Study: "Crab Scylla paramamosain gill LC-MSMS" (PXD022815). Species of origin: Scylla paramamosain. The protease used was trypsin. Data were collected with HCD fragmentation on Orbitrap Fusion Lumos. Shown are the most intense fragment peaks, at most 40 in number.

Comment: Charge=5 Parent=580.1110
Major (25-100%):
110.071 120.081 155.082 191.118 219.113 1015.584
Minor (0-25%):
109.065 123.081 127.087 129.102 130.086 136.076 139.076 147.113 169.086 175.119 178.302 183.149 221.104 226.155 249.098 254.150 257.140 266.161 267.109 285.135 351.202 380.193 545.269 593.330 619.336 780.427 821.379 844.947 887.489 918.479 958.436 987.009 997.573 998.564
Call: FALPPGVLEHFETATRDPAFFRLHK
How sure: 90%
Precursor error: +0.1 ppm | Matched intensity: 78% | Bond coverage: 7 of 24 | Order not shown by the fragments: F1-A2, L3-E9, T13-D17, P18-H24
Assigned peaks:
ion	m/z
Imm-H	110.071
Imm-F	120.081
int(PG-CO)	127.087
y1-H2O	129.102
y1-NH3	130.086
y1	147.113
int(PG)	155.082
a2	191.118
b2	219.113
int(EH-H2O)	249.098
int(PGV)	254.150
int(HF-CO)	257.140
y2-H2O	266.161
int(EH)	267.109
int(HF)	285.135
int(PPGV)	351.202
int(LEH)	380.193
int(PPGVLE)	593.330
int(PAFFR)	619.336
y13^2	780.427
y14^2	844.947
y15^2	918.479
y16^2	987.009
y8-NH3	998.564
y8	1015.584